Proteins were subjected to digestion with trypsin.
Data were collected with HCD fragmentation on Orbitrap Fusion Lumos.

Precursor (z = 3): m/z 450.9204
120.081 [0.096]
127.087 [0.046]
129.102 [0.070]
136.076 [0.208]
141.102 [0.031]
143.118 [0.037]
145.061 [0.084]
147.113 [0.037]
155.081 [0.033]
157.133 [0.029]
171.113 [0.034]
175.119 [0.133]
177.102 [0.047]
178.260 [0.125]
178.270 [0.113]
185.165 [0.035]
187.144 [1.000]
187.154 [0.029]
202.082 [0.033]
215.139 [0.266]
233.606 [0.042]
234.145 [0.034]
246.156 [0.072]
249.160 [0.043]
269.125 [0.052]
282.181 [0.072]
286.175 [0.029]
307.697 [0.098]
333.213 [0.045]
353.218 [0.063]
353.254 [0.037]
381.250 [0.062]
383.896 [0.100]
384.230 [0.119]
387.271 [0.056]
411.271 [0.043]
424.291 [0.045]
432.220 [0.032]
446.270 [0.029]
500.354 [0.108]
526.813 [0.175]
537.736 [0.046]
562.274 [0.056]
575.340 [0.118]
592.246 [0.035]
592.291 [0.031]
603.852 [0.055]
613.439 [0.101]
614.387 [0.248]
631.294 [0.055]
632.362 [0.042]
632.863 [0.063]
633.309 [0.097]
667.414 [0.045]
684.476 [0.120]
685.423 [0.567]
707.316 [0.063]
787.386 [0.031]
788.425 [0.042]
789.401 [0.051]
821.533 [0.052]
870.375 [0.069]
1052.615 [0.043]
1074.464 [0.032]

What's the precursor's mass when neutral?
Neutral mass: 1349.739 Da; formula: (m/z − 1.00728) × 3.

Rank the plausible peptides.
SGGPGSSHALLLVR (prob. 99%)

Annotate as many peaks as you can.
b2 145.061, y1 175.119, b3 202.082, GGPG internal 269.125, y11 3+ 383.896, y11 3+ isotope 384.230, y3 387.271, y7 2+ 411.271, y8-NH3 2+ 446.270, y4 500.354, y10 2+ 526.813, y11 2+ 575.340, y12 2+ 603.852, y5 613.439, y13 2+ 632.362, y13 2+ isotope 632.863, y6 684.476, y7 821.533, y10 1052.615
Looks chimeric with: TIAPALVSK (2+), giving y1 147.113, b2 215.139, y2 234.145, b3 286.175, y3 333.213, y6 614.387, y7 685.423